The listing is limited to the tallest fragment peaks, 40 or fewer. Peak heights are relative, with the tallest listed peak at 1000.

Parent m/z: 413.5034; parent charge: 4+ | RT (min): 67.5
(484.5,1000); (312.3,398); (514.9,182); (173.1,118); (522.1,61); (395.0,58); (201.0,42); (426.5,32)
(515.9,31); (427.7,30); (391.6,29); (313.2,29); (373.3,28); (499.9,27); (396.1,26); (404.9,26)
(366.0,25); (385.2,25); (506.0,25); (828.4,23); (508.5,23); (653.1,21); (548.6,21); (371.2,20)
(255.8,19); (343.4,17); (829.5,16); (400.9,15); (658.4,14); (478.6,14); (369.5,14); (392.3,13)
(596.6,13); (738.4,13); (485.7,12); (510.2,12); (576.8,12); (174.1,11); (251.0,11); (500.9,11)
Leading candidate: SLK(+42.01)KGPFIDLHLLK
How sure: moderate
Also possible: SLKK(+42.01)GPFIDLHLLK (very weak)
The peaks do not settle the modification site.
Precursor neutral mass: 1649.984 Da
Fragment ions for the first candidate: 373.3 -> y(3), 312.3 -> y(5) 2+, 426.5 -> y(7) 2+, 499.9 -> y(8) 2+, 548.6 -> y(9) 2+, 366.0 -> y(9) 3+, 484.5 -> y(12) 3+, 522.1 -> y(13) 3+, 201.0 -> b(2), 371.2 -> b(3), 514.9 -> b(9) 2+, 173.1 -> a(2)

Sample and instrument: Protein cleavage by trypsin. The instrument was LTQ Orbitrap Elite, and the fragmentation method was CID. Fragment m/z values are accurate only to about 0.5.